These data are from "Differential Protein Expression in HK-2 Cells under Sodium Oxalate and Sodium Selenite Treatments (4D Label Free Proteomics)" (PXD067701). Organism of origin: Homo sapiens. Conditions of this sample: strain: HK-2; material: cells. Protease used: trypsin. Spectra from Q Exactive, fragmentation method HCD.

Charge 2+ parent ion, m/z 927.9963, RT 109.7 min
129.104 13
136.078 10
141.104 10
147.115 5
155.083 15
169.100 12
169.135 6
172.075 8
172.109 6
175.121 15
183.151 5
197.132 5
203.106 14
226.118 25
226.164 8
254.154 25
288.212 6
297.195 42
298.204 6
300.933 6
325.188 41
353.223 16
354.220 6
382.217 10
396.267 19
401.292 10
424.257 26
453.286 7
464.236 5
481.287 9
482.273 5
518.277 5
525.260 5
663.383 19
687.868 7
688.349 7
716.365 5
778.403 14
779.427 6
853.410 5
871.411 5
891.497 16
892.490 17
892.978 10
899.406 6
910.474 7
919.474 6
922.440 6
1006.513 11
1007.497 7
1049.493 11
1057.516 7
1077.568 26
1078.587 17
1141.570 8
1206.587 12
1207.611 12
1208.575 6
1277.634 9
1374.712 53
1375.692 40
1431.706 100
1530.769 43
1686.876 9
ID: APGVVGPAEADIDFDIIR
Estimated confidence: 0.99
Alternative assignments: nothing close
Elemental formula: C83H131N21O27
Matched intensity: 57%
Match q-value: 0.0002
Protein match: Filamin-A (FLNA, P21333)
Residues: 811-828
Observed mass: 1853.978 Da
Stretches of unproven order: A1-P2, F14-D15
Interpreted peaks:
141.104	a2
155.083	internal-PG
169.100	b2
175.121	y1
226.118	b3
297.195	a4
325.188	b4
401.292	y3
424.257	b5
663.383	y5
716.365	y13++
778.403	b9
891.497	y7
919.474	p-NH3++
1006.513	y8
1077.568	b12
1206.587	y10
1277.634	y11
1374.712	y12
1431.706	y13
1530.769	y14
1686.876	y16